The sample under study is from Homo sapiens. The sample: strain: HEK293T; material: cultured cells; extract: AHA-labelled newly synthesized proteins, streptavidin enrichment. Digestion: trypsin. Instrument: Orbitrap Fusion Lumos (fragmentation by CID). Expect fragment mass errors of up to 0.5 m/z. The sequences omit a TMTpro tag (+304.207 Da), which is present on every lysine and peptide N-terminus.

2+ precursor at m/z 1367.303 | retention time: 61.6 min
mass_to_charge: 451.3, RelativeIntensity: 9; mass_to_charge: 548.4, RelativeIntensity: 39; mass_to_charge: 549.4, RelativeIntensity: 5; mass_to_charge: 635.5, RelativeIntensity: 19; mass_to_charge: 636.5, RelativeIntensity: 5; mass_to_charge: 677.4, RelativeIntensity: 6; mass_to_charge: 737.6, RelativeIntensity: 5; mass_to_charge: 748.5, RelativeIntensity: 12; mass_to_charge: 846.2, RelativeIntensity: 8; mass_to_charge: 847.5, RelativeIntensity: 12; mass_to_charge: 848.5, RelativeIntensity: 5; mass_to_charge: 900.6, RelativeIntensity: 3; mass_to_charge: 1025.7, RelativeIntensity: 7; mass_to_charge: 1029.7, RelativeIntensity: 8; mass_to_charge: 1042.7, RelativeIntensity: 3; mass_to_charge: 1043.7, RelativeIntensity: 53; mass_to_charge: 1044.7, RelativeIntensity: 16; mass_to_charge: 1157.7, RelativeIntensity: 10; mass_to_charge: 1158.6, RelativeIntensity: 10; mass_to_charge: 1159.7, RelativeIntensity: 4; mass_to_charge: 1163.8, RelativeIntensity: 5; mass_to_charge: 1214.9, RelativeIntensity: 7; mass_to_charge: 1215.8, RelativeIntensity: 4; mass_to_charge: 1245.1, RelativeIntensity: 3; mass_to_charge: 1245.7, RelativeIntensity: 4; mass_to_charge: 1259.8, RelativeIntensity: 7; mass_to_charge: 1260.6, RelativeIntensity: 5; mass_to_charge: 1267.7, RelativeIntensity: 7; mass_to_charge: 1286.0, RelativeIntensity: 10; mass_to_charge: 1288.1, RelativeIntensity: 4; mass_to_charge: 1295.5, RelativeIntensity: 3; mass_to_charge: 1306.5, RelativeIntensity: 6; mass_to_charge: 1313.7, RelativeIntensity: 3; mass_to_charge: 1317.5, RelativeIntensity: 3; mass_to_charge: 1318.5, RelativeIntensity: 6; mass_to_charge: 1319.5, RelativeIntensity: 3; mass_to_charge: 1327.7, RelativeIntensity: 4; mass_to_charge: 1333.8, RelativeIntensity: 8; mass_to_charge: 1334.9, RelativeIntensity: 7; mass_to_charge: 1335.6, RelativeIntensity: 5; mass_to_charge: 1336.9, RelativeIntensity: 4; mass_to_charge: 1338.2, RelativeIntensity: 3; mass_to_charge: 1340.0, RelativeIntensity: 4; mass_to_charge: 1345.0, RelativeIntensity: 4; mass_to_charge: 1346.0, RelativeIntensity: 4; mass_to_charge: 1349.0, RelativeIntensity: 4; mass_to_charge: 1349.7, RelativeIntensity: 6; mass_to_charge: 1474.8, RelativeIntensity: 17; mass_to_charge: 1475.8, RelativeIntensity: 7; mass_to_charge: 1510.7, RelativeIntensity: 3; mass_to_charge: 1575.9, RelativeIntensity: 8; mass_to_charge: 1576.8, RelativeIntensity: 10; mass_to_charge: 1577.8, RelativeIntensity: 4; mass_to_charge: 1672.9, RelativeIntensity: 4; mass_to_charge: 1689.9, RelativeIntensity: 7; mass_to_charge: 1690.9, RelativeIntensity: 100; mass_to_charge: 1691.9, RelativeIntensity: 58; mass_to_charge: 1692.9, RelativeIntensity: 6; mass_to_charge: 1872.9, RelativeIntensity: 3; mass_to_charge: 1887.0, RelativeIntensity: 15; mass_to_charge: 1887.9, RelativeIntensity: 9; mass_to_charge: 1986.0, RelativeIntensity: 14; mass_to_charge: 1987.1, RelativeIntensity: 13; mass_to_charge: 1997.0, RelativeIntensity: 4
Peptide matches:
- KYEQGFITDPVVLSPK [0.99]
Modified residues: only the fixed ones
Formula: C109[13C]21H208N22[15N]6O34
Backbone bonds with an ion: 13 of 15
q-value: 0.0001
Protein match: Inosine-5'-monophosphate dehydrogenase 2 (IMPDH2, P12268)
Residues: 109-124
Taxon: Homo sapiens
Identified fragments:
y1 451.3
y2 548.4
y2 13C 549.4
y3 635.5
y3 13C 636.5
b1 737.6
y4 748.5
b9++ 846.2
y5 847.5
y5 13C 848.5
b2 900.6
y7-H2O 1025.7
b3 1029.7
y7 1043.7
y7 13C 1044.7
b4 1157.7
y8 1158.6
y8 13C 1159.7
b5 1214.9
b5 13C 1215.8
y9 1259.8
y9 13C 1260.6
a6 1333.8
b7 1474.8
b7 13C 1475.8
b8 1575.9
y12 1576.8
y12 13C 1577.8
b9-H2O 1672.9
b9 1690.9
b9 13C 1691.9
b11 1887.0
b11 13C 1887.9
b12 1986.0
b12 13C 1987.1
y15 1997.0